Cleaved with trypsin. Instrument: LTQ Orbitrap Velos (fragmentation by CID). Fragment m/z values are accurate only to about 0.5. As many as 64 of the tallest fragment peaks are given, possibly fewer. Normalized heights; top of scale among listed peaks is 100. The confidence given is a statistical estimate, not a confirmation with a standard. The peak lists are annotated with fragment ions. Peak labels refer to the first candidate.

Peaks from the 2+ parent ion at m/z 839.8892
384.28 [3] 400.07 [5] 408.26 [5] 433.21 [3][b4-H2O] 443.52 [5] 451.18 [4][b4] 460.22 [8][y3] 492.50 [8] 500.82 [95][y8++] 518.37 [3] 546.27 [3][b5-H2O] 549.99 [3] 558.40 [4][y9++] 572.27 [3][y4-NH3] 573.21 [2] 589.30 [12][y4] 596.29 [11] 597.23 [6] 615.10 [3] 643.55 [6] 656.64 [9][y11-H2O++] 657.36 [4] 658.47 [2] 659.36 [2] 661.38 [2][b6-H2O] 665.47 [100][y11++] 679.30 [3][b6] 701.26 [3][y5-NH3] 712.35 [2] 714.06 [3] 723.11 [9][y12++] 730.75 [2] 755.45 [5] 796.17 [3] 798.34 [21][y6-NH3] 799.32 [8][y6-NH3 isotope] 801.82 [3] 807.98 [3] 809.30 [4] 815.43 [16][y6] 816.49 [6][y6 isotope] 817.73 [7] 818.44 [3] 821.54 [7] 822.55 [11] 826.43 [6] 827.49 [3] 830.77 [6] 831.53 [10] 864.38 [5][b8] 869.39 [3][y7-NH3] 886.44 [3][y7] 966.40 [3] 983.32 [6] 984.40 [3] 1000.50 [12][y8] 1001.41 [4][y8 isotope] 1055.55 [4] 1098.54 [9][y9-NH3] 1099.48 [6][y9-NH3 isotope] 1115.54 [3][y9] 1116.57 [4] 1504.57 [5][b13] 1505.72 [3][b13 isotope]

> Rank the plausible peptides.
SFDTIDNAPEERER - 99%

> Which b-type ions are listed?
b4, b6, b8 and b13.

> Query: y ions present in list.
y3, y4, y6, y7, y8, y9, y11 and y12.

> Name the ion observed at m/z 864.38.
m/z: 864.38 | Ion: b8 | Description: the first 8 residues (SFDTIDNA), charge 1+